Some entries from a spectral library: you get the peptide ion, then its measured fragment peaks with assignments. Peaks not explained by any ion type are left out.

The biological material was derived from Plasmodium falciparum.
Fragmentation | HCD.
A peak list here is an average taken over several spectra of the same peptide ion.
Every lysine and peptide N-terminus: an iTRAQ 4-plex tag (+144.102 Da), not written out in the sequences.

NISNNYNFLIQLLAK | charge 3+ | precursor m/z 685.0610
101.071 <90> <immonium Q>; 136.076 <558> <immonium Y>; 145.109 <127> <tag ion>; 173.118 <101> <y(2)-NH3²⁺>; 199.181 <122> <LI-CO internal>; 201.124 <65> <IS internal>; 214.156 <75> <IQ-CO internal>; 227.176 <86> <LI internal>;
233.166 <69> <FL-CO internal>; 242.151 <255> <IQ internal>; 259.153 <106> <b(1)>; 261.160 <70> <FL internal>; 278.114 <96> <NY internal>; 291.216 <867> <y(1)>; 355.235 <160> <LIQ internal>; 362.254 <1000> <y(2)>;
372.238 <182> <b(2)>; 459.270 <122> <b(3)>; 475.338 <800> <y(3)>; 573.313 <163> <b(4)>; 588.422 <481> <y(4)>; 687.356 <490> <b(5)>; 699.456 <250> <y(5)-NH3>; 716.483 <332> <y(5)>;
822.427 <67> <a(6)>; 829.568 <269> <y(6)>; 850.420 <269> <b(6)>; 942.652 <75> <y(7)>; 947.440 <81> <b(7)-NH3>; 964.462 <544> <b(7)>; 1083.539 <78> <a(8)>; 1111.532 <457> <b(8)>;
1224.618 <171> <b(9)>
Match confidence: 99%

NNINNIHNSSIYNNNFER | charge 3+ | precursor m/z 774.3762
110.071 <1000> <immonium H>; 136.075 <347> <immonium Y>; 145.108 <203> <tag ion>; 158.091 <47> <y(1)-NH3>; 175.118 <271> <y(1)>; 184.071 <112> <NS-H2O internal>; 200.139 <64> <NI-CO internal>; 202.081 <86> <NS internal>;
228.133 <75> <NI internal>; 229.093 <229> <NN internal>; 252.109 <157> <HN internal>; 259.151 <124> <b(1)>; 278.112 <47> <YN internal>; 342.176 <84> <NIN internal>; 373.195 <241> <b(2)>; 458.283 <97> <a(3)>;
482.757 <124> <b(7)²⁺>; 539.779 <113> <b(8)²⁺>; 565.273 <43> <y(4)>; 574.295 <37> <b(9)-H2O²⁺>; 583.294 <60> <b(9)²⁺>; 600.323 <235> <b(4)>; 617.805 <64> <b(10)-H2O²⁺>; 679.315 <56> <y(5)>;
686.372 <54> <a(5)>; 697.338 <70> <b(5)-NH3>; 714.365 <621> <b(5)>; 776.328 <38> <y(6)-NH3>; 793.358 <119> <y(6)>; 799.456 <56> <a(6)>; 827.450 <280> <b(6)>; 956.424 <202> <y(7)>;
1069.505 <72> <y(8)>; 1156.538 <86> <y(9)>; 1243.572 <134> <y(10)>; 1340.591 <50> <y(11)-NH3>; 1357.610 <150> <y(11)>; 1494.676 <39> <y(12)>
Match confidence: 99%